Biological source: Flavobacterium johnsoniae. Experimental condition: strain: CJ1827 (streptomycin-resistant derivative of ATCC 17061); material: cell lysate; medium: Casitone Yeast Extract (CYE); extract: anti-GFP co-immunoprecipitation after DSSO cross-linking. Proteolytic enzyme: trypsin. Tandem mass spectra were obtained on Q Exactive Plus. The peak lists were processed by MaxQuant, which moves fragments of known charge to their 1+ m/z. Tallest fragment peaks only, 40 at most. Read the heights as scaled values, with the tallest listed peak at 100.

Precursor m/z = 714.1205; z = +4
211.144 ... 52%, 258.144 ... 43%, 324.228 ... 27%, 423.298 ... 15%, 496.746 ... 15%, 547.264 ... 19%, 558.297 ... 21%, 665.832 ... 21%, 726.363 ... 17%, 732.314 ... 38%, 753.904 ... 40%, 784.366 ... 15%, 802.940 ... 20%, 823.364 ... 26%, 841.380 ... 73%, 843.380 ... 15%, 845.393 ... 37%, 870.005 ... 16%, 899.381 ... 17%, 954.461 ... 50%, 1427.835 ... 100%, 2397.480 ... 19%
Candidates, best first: no peptide assigned
Observed mass: 2852.453 Da